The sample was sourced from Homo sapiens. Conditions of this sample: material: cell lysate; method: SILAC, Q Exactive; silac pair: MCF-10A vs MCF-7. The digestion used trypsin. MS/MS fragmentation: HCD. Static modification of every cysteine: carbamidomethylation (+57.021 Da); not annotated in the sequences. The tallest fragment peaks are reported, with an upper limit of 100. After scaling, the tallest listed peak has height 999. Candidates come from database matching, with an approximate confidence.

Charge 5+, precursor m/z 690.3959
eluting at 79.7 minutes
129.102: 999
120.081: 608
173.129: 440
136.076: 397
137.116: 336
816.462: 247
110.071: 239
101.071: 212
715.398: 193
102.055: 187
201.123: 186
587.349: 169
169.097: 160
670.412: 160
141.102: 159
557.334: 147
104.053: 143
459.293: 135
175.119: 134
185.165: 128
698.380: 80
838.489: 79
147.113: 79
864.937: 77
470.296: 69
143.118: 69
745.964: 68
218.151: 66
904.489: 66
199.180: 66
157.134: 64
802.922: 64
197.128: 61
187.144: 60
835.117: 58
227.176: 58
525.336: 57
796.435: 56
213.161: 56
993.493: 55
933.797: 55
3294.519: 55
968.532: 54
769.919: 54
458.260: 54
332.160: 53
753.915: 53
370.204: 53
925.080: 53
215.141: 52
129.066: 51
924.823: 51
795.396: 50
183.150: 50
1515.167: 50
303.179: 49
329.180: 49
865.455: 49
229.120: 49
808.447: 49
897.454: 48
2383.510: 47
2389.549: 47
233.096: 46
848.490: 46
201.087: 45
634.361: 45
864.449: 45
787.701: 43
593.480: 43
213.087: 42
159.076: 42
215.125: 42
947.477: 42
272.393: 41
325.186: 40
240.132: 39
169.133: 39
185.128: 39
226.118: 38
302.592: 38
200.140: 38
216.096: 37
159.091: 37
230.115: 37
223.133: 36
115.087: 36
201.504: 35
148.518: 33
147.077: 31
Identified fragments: y1 147.113 | y2 218.151 | y4 459.293 | y5 587.349 | y6 715.398 | y7 816.462 | b2 201.123 | b4 458.260 | b5 557.334 | b6 670.412 | b8 838.489 | y1-H2O 129.102 | y2-H2O 200.140 | y3-NH3 329.180 | y6-NH3 698.380 | a2 173.129 | internal KEVL 470.296 | imm(Q) 101.071 | imm(E) 102.055
Suggested sequence: TVKEVLPALENNKEQIQKIIETLTQQLQAK (90%)
Modified residues: none; Chemical formula: C152H263N41O49; Theoretical neutral mass: 3446.9348 Da; Mass error: +2.4 ppm; Share of listed intensity explained: 40%; Species: Homo sapiens